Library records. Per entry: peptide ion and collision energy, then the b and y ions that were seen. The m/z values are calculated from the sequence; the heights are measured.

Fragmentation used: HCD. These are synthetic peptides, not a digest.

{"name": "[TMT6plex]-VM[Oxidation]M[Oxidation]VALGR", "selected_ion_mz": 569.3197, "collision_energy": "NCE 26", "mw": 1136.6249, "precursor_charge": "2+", "mz": [175.119,232.140,329.239,345.224,476.274,515.330,722.378,793.415,809.401,906.499,963.521], "intensity": [999,210,789,190,160,130,300,759,529,699,559], "ion": ["y1","y2","b1","y3","b2","y5","b4","b5","y7","b6","b7"]}

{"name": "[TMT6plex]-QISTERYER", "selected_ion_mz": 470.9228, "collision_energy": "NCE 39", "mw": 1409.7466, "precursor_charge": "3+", "mz": [175.119,304.162,312.167,358.229,376.688,467.225,471.313,472.772,527.270,554.303,558.345,618.825,659.393,788.435,940.448,1053.532], "intensity": [959,130,290,999,50,370,310,140,190,40,230,320,110,60,30,40], "ion": ["y1","y2","y4^2","b1","y5^2","y3","b2","b6^2","y8^2","b7^2","b3","b8^2","b4","b5","y7","y8"]}

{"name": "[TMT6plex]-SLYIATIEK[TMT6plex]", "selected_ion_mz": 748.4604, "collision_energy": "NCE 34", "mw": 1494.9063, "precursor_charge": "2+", "mz": [317.202,376.276,430.286,505.318,593.350,618.402,706.434,719.450,777.471,790.487,878.518,903.571,991.603,1066.635,1120.645,1179.719], "intensity": [709,749,779,549,999,280,639,509,430,739,210,310,90,240,110,90], "ion": ["b1","y1","b2","y2","b3","y3","b4","y4","b5","y5","b6","y6","b7","y7","b8","y8"]}

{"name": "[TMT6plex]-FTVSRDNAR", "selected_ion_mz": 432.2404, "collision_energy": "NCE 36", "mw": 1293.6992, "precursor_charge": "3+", "mz": [175.119,246.156,316.167,359.683,360.199,377.239,409.217,410.748,459.741,468.261,475.226,478.286,525.282,560.801,577.355,664.387,918.475], "intensity": [969,120,40,50,589,390,80,170,210,440,460,999,539,290,280,110,40], "ion": ["y1","y2","y5^2","y6^2","y3","b1","y7^2","b5^2","y8^2","b6^2","y4","b2","b7^2","b8^2","b3","b4","y8"]}

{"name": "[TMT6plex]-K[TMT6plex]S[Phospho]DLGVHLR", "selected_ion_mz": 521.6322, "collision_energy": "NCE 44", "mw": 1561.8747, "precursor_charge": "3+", "mz": [175.119,213.135,288.203,294.218,377.717,425.262,435.230,491.772,524.330,569.817,581.352,638.347,694.436,809.463], "intensity": [999,20,80,90,30,70,90,30,30,30,100,50,320,40], "ion": ["y1","y3^2","y2","b1^2","b2^2","y3","b3^2","b4^2","y4","b6^2","y5","b7^2","y6","y7"]}

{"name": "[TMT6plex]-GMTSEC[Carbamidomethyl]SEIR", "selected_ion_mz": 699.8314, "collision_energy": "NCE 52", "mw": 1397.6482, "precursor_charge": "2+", "mz": [175.119,287.192,288.203,417.246,418.232,504.278,519.280,606.312,664.308,735.354,895.385], "intensity": [999,410,529,30,300,40,300,280,60,190,50], "ion": ["y1","b1","y2","y3","b2","y4","b3","b4","y5","b5","b6"]}

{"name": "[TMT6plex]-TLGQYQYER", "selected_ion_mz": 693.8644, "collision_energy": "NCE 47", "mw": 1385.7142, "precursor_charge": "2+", "mz": [175.119,304.162,331.218,444.302,467.225,501.323,595.283,629.382,758.347,792.445,886.405,920.504,943.427,1056.511], "intensity": [999,80,539,280,90,420,50,679,30,130,10,40,50,40], "ion": ["y1","y2","b1","b2","y3","b3","y4","b4","y5","b5","y6","b6","y7","y8"]}